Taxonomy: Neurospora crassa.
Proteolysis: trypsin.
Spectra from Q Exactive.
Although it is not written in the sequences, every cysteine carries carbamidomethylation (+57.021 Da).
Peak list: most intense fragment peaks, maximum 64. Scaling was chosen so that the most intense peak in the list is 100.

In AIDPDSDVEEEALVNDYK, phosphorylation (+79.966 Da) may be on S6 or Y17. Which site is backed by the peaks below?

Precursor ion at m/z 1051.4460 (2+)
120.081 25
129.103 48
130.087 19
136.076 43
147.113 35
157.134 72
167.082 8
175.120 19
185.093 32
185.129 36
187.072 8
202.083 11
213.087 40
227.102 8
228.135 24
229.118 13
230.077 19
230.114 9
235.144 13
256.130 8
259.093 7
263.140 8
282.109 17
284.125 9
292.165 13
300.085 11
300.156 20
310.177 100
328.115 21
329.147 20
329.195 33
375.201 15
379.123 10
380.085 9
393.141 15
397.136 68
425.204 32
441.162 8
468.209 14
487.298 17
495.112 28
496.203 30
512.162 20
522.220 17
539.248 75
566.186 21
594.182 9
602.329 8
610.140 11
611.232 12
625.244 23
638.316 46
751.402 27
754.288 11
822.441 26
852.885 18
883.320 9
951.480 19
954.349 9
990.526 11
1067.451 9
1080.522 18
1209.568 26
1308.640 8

S6 carries the modification: AIDPDS[+79.9663]DVEEEALVNDYK. Ion evidence (y2 at 310.177, y4 at 539.248 and y5 at 638.316) fits S6, not Y17.

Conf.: 99%
Peaks accounted for:
y1: 147.113
y2: 310.177
y3: 425.204
y4: 539.248
y5: 638.316
y6: 751.402
y7: 822.441
y8: 951.480
y9: 1080.522
y10: 1209.568
y11: 1308.640
b2: 185.129
b3: 300.156
y1-H2O: 129.103
y1-NH3: 130.087
y2-H2O: 292.165
y4-NH3: 522.220
y15-H3PO4 2+: 852.885
a2: 157.134
int DP-CO: 185.093
int ND-CO: 202.083
int DP: 213.087
int ID: 229.118
int ND: 230.077
int EE: 259.093
int DPD: 328.115
int VND: 329.147
int PDS[+79.9663]: 380.085
int NDY: 393.141
int DPDS[+79.9663]: 495.112
int PDS[+79.9663]DV: 594.182
imm Y: 136.076